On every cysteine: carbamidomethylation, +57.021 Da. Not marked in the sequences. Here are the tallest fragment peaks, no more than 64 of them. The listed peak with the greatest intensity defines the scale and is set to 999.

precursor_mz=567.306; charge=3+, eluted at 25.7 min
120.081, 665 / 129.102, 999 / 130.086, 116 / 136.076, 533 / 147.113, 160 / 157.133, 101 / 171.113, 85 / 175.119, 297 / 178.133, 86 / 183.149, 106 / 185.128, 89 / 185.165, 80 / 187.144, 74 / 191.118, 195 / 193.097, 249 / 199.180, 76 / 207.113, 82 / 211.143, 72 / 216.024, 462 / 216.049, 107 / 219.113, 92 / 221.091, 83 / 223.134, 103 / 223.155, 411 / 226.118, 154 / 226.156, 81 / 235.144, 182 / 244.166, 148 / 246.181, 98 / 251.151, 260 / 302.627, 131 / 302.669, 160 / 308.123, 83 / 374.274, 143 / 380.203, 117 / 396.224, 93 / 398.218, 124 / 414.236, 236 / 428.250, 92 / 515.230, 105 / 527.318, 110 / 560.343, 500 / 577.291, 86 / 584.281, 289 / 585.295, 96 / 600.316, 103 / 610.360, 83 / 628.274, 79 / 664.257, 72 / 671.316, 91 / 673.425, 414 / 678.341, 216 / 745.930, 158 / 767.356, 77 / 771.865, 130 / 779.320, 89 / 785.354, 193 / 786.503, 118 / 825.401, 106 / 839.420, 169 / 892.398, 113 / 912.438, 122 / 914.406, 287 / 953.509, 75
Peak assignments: [(147.113, "y1"), (246.181, "y2"), (374.274, "y3"), (560.343, "y5"), (673.425, "y6"), (786.503, "y7"), (251.151, "b2"), (398.218, "b3"), (584.281, "b5"), (671.316, "b6"), (785.354, "b7"), (914.406, "b8"), (129.102, "y1-H2O"), (130.086, "y1-NH3"), (380.203, "b3-H2O"), (767.356, "b7-H2O"), (223.155, "a2"), (414.236, "internal-GEKV"), (428.250, "internal-IGEK"), (120.081, "Imm-F")]
Leading candidate: HIFGESNELIGEKVK
Probability: 99%
Also possible: none close
Mods: none | Calculated mass: 1698.8941 Da | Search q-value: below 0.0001 | Source protein: Triosephosphate isomerase (EmuJ_000416400, A0A068XX27) | Position in protein: 99-113 | Species: Echinococcus multilocularis | Precursor neutral mass: 1698.896 Da

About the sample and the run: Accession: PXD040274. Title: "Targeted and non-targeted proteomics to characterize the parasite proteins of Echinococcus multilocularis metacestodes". Species of origin: Echinococcus multilocularis. Sample conditions: material: metacestode vesicle tissue; method: nanoLC C18, Q Exactive, data-dependent label-free. The digesting enzyme was trypsin. The peptide ions were fragmented by HCD.